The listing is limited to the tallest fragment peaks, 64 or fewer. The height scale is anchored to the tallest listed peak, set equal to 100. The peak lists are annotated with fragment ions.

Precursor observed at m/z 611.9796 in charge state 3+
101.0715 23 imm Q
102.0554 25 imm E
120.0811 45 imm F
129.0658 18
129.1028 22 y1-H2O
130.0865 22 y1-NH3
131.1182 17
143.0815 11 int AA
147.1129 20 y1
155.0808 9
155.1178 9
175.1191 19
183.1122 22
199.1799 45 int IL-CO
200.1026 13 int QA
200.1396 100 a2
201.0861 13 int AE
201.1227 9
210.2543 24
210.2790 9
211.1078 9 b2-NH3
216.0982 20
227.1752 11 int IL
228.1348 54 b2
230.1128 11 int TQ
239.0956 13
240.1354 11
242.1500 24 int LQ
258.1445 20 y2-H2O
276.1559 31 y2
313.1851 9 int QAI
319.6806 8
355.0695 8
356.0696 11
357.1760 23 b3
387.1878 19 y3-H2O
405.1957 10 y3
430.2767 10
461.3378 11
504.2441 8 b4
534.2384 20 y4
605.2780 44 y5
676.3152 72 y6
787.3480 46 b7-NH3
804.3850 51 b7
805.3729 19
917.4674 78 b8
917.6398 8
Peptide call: NLEFTQAILQAAEEEK
Conf.: very high
Mods: none
Molecular formula: C80H128N20O29
Error: +0.7 ppm
Cleavages seen: 11 of 15
Source protein: Probable fructose-bisphosphate aldolase (fbaA, P13243)
Observed mass: 1832.917 Da

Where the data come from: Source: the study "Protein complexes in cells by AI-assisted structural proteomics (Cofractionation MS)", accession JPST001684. The specimen is from Bacillus subtilis subsp. subtilis str. 168. Conditions of this sample: strain: 168. Digestion protease: trypsin. The mass spectrometer was Q Exactive.